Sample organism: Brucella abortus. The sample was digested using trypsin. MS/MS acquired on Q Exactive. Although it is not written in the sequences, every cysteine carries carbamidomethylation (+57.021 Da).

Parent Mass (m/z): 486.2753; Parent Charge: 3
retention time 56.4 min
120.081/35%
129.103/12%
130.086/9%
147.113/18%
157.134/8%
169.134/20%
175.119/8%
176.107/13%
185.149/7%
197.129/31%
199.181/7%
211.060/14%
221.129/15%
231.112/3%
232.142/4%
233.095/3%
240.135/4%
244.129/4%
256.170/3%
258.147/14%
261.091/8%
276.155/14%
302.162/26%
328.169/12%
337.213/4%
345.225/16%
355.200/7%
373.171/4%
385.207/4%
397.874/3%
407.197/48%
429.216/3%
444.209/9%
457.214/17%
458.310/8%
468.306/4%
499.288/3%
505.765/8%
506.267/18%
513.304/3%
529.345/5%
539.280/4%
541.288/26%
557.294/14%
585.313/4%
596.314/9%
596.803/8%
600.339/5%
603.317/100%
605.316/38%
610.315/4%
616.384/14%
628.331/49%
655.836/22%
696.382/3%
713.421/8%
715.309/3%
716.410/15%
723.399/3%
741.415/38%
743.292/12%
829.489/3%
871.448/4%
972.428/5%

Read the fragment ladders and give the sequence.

The 3+ precursor ion, m/z 486.2753, has neutral mass 1455.804 Da.

Stepping through the y ions from the C-terminus, beginning from water plus a proton (19.018):
y1 147.113: +128.095 = K
y2 276.155: +129.042 = E
y3 407.197: +131.042 = M
y4 506.267: +99.070 = V
y5 603.317: +97.050 = P
y7 829.489: +226.172 = a gap consistent with L/I + L/I
From the last y ion up to MH+: 627.32 = an unassigned stretch

The b ladder begins at 1.007 (a proton) and is read from the N-terminus:
b2 244.129: +243.122 = a gap that may be D + K, or R + S (this step gives no order)
b3 373.171: +129.042 = E
b4 444.209: +71.038 = A
b5 557.294: +113.085 = L/I
b6 628.331: +71.037 = A
b7 741.415: +113.084 = L/I

Joining the ladders at b 741.415 and y 603.317: 113.09 = L/I

That gives [gap 243.122]EALALLPVMEK; these steps do not settle the rest. Leu and Ile weigh the same, so both are written L.

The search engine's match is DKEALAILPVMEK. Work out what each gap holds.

243.122 Da is DK, whose residues add up to 243.122.
Total: 1455.801 Da calculated, 1455.804 Da from the precursor.

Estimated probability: 99%
Peak identities:
* 603.317 = y5
* 628.331 = b6
* 407.197 = y3
* 741.415 = b7
* 197.129 = internal-PV
* 302.162 = y5^2
* 169.134 = internal-PV-CO
* 506.267 = y4
* 147.113 = y1
* 457.214 = internal-PVME
* 258.147 = y2-H2O
* 557.294 = b5
* 276.155 = y2
* 328.169 = internal-PVM
* 129.103 = y1-H2O
* 444.209 = b4
* 130.086 = y1-NH3
* 713.421 = a7
* 261.091 = internal-ME
* 600.339 = a6
* 585.313 = y5-H2O
* 610.315 = b6-H2O
* 385.207 = internal-EALA
* 373.171 = b3
* 539.280 = b5-H2O
* 244.129 = b2
* 233.095 = internal-ME-CO
* 723.399 = b7-H2O
* 829.489 = y7